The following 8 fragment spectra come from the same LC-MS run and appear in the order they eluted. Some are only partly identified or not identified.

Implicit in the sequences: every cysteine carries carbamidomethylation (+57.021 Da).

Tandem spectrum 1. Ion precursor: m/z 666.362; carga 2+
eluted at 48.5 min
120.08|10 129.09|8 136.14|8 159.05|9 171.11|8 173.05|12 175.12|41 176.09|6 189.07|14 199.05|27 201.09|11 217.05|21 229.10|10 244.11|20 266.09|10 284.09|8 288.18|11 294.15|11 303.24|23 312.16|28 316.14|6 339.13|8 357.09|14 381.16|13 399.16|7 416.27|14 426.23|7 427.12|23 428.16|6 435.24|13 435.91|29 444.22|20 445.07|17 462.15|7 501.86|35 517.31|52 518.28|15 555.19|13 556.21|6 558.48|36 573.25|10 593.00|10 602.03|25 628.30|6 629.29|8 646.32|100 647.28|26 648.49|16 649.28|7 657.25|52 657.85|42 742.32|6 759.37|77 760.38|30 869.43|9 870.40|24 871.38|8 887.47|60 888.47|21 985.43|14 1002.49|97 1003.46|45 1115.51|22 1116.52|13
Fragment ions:
| m/z | ion |
|---|---|
| 175.12 | y1 +R |
| 303.24 | y2 +K |
| 416.27 | y3 +L |
| 517.31 | y4 +T |
| 646.32 | y5 +E |
| 759.37 | y6 +L |
| 887.47 | y7 +Q |
| 444.22 | y7++ |
| 1002.49 | y8 +D |
| 501.86 | y8++ |
| 1115.51 | y9 +L |
| 558.48 | y9++ |
| 602.03 | y10++ +S |
| 217.05 | b2 +ES |
| 573.25 | b5 +LDQ |
| 399.16 | y3-NH3 |
| 628.30 | y5-H2O |
| 629.29 | y5-NH3 |
| 742.32 | y6-NH3 |
| 869.43 | y7-H2O |
| 870.40 | y7-NH3 |
| 985.43 | y8-NH3 |
| 199.05 | b2-H2O |
| 312.16 | b3-H2O |
| 427.12 | b4-H2O |
| 555.19 | b5-H2O |
| 189.07 | a2 |
| 657.25 | precursor-H2O++ |
| 518.28 | y4 isotope |
| 647.28 | y5 isotope |
| 760.38 | y6 isotope |
| 871.38 | y7-NH3 isotope |
| 888.47 | y7 isotope |
| 1003.46 | y8 isotope |
| 1116.52 | y9 isotope |
Putative IDs:
1) ESLDQLETLKR, probability 99%
Calculated monoisotopic mass: 1330.7092 Da
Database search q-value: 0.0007
Peptide ends: one end was not made by the enzyme
Order taken from the database: none

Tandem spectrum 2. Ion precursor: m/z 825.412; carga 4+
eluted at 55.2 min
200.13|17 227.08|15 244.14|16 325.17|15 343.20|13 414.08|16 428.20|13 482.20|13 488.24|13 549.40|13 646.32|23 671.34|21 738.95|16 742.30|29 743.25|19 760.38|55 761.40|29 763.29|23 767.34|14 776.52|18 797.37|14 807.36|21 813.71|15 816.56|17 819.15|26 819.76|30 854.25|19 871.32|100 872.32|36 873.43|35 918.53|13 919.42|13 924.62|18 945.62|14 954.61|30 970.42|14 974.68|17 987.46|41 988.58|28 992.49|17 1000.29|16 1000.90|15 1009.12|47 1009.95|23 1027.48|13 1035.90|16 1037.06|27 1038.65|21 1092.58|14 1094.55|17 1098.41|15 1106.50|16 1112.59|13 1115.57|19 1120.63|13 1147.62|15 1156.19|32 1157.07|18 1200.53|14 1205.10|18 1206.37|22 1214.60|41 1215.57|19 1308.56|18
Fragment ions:
| m/z | ion |
|---|---|
| 488.24 | y4 |
| 646.32 | y6 +SA |
| 760.38 | y7 +N |
| 873.43 | y8 +L |
| 987.46 | y9 +N |
| 1115.57 | y10 +Q |
| 767.34 | y14++ |
| 924.62 | y17++ +ADK |
| 1038.65 | y19++ +EV |
| 1214.60 | y23++ |
| 414.08 | b3 +QRE |
| 671.34 | b5 +EQ |
| 742.30 | b6 +A |
| 871.32 | b7 +E |
| 819.76 | b15++ |
| 954.61 | b18++ +KAA |
| 1035.90 | b19++ +Y |
| 1092.58 | b20++ +L |
| 1156.19 | b21++ +Q |
| 945.62 | b18-H2O++ |
| 1147.62 | b21-H2O++ |
| 761.40 | y7 isotope |
| 872.32 | b7 isotope |
| 988.58 | y9 isotope |
Putative IDs:
1) QREEQAEPD[Dehydrated]GTEVADKAAYLQNLNSADLLK, probability 50%
2) QREEQAEPDGT[Dehydrated]EVADKAAYLQNLNSADLLK, probability 30%

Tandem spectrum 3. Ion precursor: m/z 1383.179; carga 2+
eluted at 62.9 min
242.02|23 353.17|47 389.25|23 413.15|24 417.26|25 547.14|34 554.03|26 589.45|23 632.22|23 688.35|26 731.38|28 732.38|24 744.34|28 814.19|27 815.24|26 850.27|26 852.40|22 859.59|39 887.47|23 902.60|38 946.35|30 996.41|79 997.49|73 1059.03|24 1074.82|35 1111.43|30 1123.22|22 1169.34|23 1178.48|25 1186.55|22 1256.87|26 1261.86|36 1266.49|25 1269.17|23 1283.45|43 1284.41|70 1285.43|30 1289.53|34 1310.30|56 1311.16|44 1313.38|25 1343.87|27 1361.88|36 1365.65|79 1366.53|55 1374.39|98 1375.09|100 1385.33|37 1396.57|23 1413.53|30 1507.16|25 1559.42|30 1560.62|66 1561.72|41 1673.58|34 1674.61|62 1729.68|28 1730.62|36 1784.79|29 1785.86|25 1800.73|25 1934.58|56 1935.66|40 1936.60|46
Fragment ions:
| m/z | ion |
|---|---|
| 632.22 | y5 |
| 731.38 | y6 +V |
| 859.59 | y7 +K |
| 996.41 | y8 +H |
| 1111.43 | y9 +D |
| 1283.45 | y11 +GD |
| 1559.42 | y13 +FE |
| 1800.73 | y15 +QL |
| 1074.82 | y18++ +SFL |
| 547.14 | b6 |
| 852.40 | b9 +ASF |
| 1310.30 | b24++ |
| 1266.49 | y11-NH3 |
| 242.02 | b3-H2O |
| 688.35 | b8-NH3 |
| 1178.48 | a12 |
| 1374.39 | precursor-H2O++ |
| 1375.09 | precursor-NH3++ |
Putative IDs:
1) GTTGTQ[Deamidated]ASFLQLFEGDDHKVEQLDK, probability 40%
2) GTTGTQASFLQLFEGDDHKVEQLDK as its M+1 isotope, probability 35%

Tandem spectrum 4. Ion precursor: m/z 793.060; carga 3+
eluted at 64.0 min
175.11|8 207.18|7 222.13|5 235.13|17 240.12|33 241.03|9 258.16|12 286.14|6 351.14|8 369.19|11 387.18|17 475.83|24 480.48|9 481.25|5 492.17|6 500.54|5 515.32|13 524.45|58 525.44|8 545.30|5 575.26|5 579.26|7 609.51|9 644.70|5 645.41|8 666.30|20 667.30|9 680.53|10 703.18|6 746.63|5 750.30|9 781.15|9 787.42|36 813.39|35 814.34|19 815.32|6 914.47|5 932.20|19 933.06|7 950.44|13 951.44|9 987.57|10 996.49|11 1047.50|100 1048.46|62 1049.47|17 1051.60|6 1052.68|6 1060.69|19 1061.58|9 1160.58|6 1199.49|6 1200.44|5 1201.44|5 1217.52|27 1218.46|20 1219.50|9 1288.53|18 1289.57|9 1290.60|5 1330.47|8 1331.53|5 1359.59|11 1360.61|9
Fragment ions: nothing assigned
Putative IDs: not identified

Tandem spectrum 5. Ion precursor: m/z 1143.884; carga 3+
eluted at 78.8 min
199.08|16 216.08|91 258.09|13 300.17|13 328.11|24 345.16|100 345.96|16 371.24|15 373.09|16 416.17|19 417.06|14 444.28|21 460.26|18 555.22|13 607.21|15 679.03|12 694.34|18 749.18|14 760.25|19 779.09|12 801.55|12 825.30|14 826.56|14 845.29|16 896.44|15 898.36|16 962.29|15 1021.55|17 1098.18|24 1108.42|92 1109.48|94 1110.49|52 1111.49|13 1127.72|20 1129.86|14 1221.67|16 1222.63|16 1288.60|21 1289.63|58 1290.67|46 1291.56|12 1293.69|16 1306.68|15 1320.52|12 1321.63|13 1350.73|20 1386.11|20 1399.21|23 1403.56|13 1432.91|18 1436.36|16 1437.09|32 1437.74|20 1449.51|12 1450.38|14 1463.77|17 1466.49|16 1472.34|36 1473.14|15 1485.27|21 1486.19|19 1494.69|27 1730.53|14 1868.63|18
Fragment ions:
| m/z | ion |
|---|---|
| 460.26 | y4 |
| 607.21 | y5 +F |
| 694.34 | y6 +S |
| 825.30 | y7 +M |
| 896.44 | y8 +A |
| 1108.42 | y10 +PD |
| 1221.67 | y11 +L |
| 1466.49 | y13 +NM |
| 1098.18 | y19++ |
| 216.08 | b2 +SQ |
| 345.16 | b3 +E |
| 444.28 | b4 +V |
| 801.55 | b8 |
| 845.29 | b22+++ |
| 1485.27 | b26++ |
| 199.08 | b2-NH3 |
| 328.11 | b3-NH3 |
| 898.36 | b9-NH3 |
| 1293.69 | b23-H2O++ |
| 416.17 | a4 |
| 1321.63 | a12 |
Putative IDs:
1) SQEVATNANYRN[Deamidated]VIHTYNMLPDAMSFELAK as its M+1 isotope, probability 30%
2) SQEVATNANYRNVIHTYNMLPDAMSFELAK as its M+2 isotope, probability 20%
3) SQEVATNAN[Deamidated]YRNVIHTYNMLPDAMSFELAK as its M+1 isotope, probability 15%
4) SQEVATN[Deamidated]ANYRNVIHTYNMLPDAMSFELAK as its M+1 isotope, probability 10%

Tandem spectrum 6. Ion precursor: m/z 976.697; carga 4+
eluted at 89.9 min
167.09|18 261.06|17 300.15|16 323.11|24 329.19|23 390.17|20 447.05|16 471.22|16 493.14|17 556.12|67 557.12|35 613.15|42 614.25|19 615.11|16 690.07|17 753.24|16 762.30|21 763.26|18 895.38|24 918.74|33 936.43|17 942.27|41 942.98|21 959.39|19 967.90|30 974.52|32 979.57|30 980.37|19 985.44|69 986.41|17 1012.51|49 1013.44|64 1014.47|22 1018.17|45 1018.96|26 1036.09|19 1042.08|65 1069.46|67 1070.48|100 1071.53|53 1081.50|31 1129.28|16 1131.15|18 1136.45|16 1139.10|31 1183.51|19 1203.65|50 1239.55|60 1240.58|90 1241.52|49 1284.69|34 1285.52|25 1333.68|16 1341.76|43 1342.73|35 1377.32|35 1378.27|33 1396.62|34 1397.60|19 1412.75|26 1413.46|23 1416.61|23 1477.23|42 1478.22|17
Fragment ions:
| m/z | ion |
|---|---|
| 1136.45 | y9 |
| 690.07 | y11++ +EI |
| 974.52 | y16++ |
| 1081.50 | y18++ +TI |
| 1139.10 | y19++ +D |
| 1284.69 | y21++ +YQ |
| 1341.76 | y22++ +N |
| 1377.32 | y23++ +A |
| 918.74 | y23+++ |
| 1412.75 | y24++ +A |
| 942.27 | y24+++ |
| 1477.23 | y25++ +E |
| 985.44 | y25+++ |
| 1018.17 | y26+++ +V |
| 1042.08 | y27+++ +A |
| 261.06 | b2 +EM |
| 390.17 | b3 +E |
| 762.30 | b6-H2O |
Putative IDs:
1) EMEENFAVEAANYQDTIGRLQDEIQNMKEEMAR as its M+1 isotope, probability 90%
Calculated monoisotopic mass: 3901.7557 Da
Organism: Homo sapiens
Order taken from the database: E1-M2, E4-F6, Y13-Q14, T16-I17, G18-D22, E23-I24, Q25-R33

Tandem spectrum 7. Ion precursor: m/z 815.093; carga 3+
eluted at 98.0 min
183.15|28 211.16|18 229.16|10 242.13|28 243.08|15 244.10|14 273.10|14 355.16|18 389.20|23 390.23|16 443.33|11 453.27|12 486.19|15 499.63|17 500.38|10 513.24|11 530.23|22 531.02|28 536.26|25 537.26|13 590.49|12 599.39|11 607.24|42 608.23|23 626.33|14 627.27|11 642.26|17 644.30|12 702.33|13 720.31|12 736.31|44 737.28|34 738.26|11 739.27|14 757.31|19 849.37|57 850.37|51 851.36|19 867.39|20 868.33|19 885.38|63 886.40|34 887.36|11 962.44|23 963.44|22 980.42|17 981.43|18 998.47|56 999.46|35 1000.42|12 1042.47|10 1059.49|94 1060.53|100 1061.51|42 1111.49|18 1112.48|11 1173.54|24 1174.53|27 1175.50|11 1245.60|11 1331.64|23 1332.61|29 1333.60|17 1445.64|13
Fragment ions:
| m/z | ion |
|---|---|
| 389.20 | y4 |
| 536.26 | y5 +F |
| 607.24 | y6 +A |
| 736.31 | y7 +E |
| 849.37 | y8 +L |
| 962.44 | y9 +L |
| 1059.49 | y10 +P |
| 530.23 | y10++ |
| 1174.53 | y11 +N[Deamidated] |
| 1245.60 | y12 +A |
| 1332.61 | y13 +S |
| 1445.64 | y14 +I |
| 242.13 | b2 +IQ |
| 513.24 | b5 +GTL |
| 642.26 | b6 +E |
| 757.31 | b7 +D |
| 885.38 | b8 +Q |
| 443.33 | b8++ |
| 998.47 | b9 +I |
| 1111.49 | b10 +I |
| 1042.47 | y10-NH3 |
| 739.27 | b7-H2O |
| 867.39 | b8-H2O |
| 980.42 | b9-H2O |
| 981.43 | b9-NH3 |
| 626.33 | b12-H2O++ |
| 886.40 | b8 isotope |
| 999.46 | b9 isotope |
| 1112.48 | b10 isotope |
| 1175.50 | y11 isotope |
| 1333.60 | y13 isotope |
Putative IDs:
1) IQGTLEDQIISAN[Deamidated]PLLEAFGNAK, probability 75%
2) IQGTLEDQIISANPLLEAFGN[Deamidated]AK, probability 15%
Organism: Homo sapiens

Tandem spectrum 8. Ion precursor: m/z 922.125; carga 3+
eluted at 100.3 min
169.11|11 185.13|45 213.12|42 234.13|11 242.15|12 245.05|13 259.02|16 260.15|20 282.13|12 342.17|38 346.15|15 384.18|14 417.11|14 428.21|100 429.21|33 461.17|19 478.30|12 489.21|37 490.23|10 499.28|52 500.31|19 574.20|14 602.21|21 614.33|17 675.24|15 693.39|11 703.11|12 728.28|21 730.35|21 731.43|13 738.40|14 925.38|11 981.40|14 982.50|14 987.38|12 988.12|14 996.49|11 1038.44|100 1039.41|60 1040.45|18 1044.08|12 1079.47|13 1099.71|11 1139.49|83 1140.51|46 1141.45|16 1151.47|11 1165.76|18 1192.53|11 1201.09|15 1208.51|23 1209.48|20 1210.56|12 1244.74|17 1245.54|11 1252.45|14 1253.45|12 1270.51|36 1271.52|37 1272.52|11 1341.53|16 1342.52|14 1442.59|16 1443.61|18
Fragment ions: nothing assigned
Putative IDs: no peptide assigned

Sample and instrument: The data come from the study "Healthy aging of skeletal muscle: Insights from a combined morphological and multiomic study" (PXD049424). Organism: Homo sapiens. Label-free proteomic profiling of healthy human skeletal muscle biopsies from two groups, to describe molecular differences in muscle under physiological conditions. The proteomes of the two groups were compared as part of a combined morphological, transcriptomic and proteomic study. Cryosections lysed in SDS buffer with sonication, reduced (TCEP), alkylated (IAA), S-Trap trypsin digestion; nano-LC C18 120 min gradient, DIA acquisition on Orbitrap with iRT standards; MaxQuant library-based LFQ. The sample: material: skeletal muscle biopsy; clinical group: healthy (no neuromuscular disorder); extract: whole tissue protein lysate, tryptic digest. The digestion used trypsin. Mass spectrometer: Orbitrap Fusion Lumos. Fragmentation method: HCD. Fragment masses are of low resolution, good to about 0.5 m/z.